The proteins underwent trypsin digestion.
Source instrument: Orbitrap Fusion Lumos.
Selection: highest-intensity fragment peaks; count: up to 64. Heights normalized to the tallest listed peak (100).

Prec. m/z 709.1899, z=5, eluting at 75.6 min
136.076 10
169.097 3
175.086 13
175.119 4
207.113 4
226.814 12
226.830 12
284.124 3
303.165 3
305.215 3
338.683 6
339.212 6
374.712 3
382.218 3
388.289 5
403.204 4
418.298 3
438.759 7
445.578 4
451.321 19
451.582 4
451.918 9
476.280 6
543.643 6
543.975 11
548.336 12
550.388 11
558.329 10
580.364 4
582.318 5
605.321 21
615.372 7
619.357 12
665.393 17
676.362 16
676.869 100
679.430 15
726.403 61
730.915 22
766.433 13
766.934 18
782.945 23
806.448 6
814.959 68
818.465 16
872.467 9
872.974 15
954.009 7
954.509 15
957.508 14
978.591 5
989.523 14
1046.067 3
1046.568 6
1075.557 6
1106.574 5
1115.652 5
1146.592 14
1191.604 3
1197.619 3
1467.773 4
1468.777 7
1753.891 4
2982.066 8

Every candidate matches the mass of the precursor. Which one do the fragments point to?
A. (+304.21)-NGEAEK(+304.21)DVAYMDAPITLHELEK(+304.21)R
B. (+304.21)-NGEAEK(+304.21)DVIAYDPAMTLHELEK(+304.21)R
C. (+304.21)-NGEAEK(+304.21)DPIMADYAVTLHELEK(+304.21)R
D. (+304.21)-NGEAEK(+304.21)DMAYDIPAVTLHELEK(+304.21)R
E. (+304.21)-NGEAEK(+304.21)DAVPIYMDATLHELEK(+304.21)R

(+304.21)-NGEAEK(+304.21)DVIAYDPAMTLHELEK(+304.21)R, candidate B. Matched ions (b and y): 12 for A, 22 for B, 10 for C, 10 for D and 10 for E.

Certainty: confident
Ion assignments: 676.869 = b7++, 814.959 = y11++, 726.403 = b8++, 782.945 = b9++, 730.915 = y9++, 605.321 = b3, 766.934 = y10++ iso1, 665.393 = y8++, 676.362 = b4, 818.465 = b10++, 872.974 = y12++ iso1, 954.509 = y13++ iso1, 957.508 = b12++, 989.523 = y14++, 766.433 = y10++, 548.336 = internal-K(+304.21)D, 619.357 = b6++, 543.975 = y11+++ iso1, 136.076 = Imm-Y, 558.329 = y6++, 872.467 = y12++, 954.009 = y13++, 476.280 = b2, 543.643 = y11+++, 1046.568 = y15++ iso1, 806.448 = y11-NH3++, 978.591 = y5, 1115.652 = y6, 175.119 = y1, 169.097 = internal-PA, 284.124 = internal-DPA, 305.215 = cleaved tag, 1046.067 = y15++